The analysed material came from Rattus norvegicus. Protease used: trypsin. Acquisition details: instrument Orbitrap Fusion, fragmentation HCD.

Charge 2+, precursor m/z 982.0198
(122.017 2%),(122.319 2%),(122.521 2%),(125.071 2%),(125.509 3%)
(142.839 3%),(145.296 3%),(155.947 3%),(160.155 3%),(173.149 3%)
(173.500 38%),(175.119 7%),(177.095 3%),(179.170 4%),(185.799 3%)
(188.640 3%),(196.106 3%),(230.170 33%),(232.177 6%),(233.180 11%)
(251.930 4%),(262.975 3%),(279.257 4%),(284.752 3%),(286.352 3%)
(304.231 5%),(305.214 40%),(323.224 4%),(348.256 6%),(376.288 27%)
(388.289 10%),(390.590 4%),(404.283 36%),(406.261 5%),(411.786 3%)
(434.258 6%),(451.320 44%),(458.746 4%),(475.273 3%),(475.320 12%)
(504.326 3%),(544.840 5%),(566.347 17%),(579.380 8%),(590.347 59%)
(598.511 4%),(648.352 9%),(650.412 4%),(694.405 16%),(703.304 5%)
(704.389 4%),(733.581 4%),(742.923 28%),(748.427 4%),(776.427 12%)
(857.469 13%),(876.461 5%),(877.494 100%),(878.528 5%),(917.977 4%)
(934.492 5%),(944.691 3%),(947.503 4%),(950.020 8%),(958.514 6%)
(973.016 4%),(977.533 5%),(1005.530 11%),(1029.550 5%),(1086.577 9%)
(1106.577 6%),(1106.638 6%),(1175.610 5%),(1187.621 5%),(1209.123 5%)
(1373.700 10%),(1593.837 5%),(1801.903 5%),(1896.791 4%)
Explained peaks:
451.320 y1
566.347 y2
694.405 y3
857.469 y4
958.514 y5
1029.550 y6
1086.577 y7
1187.621 y8
1373.700 y9
404.283 b1
475.320 b2
590.347 b3
776.427 b4
934.492 b6
1005.530 b7
1106.577 b8
376.288 a1
748.427 a4
977.533 a7
973.016 p-H2O(2+)
305.214 intact tag
Ranking: {"[TMTpro]-VADWTGATYQDK[TMTpro]": "very strong"}
Error: -4.8 ppm
Explained intensity: 44%